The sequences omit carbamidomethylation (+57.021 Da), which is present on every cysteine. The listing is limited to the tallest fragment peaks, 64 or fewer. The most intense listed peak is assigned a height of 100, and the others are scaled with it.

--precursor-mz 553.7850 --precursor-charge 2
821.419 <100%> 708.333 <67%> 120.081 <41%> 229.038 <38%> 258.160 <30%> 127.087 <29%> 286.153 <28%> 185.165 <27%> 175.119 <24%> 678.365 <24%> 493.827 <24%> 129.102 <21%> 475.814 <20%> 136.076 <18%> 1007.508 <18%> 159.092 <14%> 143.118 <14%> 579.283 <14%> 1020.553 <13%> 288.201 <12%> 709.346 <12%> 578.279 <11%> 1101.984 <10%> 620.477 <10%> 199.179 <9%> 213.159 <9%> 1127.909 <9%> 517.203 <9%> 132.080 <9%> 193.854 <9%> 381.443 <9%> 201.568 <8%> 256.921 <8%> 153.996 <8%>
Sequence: VWIEQFER
P(correct): 0.99
Mass error: -0.2 ppm; Explained intensity: 48%; Bond coverage: 5 of 7; Species: Homo sapiens; Observed mass: 1105.555 Da; Order not shown by the fragments: Q5-E7
Assignments:
| m/z | ion |
|---|---|
| 120.081 | immonium F |
| 159.092 | immonium W |
| 175.119 | y1 |
| 258.160 | a2 |
| 286.153 | b2 |
| 579.283 | y4 |
| 708.333 | y5 |
| 821.419 | y6 |
| 1007.508 | y7 |

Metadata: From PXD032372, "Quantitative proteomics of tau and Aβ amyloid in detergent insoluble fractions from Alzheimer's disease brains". Taxonomy: Homo sapiens. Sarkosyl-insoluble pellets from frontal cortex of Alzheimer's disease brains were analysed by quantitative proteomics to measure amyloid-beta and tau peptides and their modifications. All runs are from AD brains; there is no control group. Recorded for this sample: material: frontal cortex; clinical group: Alzheimer's disease. Proteins were proteolysed with trypsin. These are HCD spectra acquired on Orbitrap Eclipse.